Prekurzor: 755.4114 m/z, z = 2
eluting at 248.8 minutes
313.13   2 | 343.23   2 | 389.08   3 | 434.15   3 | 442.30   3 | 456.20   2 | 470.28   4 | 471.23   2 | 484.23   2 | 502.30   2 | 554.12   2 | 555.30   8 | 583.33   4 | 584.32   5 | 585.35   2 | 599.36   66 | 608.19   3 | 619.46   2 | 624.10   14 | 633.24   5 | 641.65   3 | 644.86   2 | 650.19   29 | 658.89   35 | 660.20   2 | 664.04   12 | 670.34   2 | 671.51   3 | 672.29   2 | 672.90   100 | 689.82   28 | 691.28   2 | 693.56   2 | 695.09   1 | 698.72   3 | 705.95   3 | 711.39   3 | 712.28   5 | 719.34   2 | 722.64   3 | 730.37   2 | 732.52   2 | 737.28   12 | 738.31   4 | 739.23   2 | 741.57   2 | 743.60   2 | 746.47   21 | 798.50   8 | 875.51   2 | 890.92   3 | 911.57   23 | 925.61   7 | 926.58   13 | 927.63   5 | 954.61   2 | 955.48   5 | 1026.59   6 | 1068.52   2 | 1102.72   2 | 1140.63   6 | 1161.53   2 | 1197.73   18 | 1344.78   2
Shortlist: {"(tmt)-LVIDQIDNGFF": "firm"}
Modifications: a TMT 6/10/11-plex tag on the N-terminus | Elemental formula: C68[13C]4H109N14[15N]O20 | Calculated mass: 1508.8078 Da | Precursor error: +0.3 ppm | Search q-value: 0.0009 | Species: Rattus norvegicus | Cleavage: one end was not made by the enzyme
Ions assigned: 313.13 -> y(2) | 343.23 -> b(1) | 442.30 -> b(2) | 484.23 -> y(4) | 555.30 -> b(3) | 599.36 -> y(5) | 670.34 -> b(4) | 712.28 -> y(6) | 746.47 -> prec-H2O^2 | 798.50 -> b(5) | 911.57 -> b(6) | 955.48 -> y(8) | 1026.59 -> b(7) | 1068.52 -> y(9) | 1140.63 -> b(8) | 1197.73 -> b(9) | 1344.78 -> b(10)

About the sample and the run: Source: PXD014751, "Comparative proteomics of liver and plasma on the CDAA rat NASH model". Organism(s): Rattus norvegicus. The enzyme used for digestion was trypsin. Instrument: Orbitrap Fusion Lumos; fragmentation: CID. Fragments were measured at unit resolution, so match them within 0.5 m/z.